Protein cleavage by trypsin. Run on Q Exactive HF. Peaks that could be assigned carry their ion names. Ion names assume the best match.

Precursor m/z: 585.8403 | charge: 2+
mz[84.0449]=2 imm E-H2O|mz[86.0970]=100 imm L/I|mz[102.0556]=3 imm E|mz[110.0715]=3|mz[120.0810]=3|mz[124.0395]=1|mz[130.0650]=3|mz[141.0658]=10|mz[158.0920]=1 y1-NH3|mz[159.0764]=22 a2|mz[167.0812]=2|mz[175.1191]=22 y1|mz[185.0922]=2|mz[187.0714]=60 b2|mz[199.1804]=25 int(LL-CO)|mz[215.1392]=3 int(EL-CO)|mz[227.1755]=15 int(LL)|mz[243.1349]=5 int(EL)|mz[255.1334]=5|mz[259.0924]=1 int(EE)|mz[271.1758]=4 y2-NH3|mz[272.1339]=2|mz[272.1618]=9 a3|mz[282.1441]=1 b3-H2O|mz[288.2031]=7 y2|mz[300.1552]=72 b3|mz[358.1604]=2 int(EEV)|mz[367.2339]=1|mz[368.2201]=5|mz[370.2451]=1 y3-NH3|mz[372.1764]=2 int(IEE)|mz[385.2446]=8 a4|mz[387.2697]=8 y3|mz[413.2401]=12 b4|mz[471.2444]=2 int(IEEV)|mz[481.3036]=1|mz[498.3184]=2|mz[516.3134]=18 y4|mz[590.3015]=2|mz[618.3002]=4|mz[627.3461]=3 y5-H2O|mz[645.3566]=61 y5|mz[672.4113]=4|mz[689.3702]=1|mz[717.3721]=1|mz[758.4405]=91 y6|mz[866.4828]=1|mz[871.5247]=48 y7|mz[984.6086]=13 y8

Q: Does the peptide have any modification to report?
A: Nope.

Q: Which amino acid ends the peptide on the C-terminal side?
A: Arginine [R].

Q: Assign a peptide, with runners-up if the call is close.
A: GELLIEEVIR, probability 99%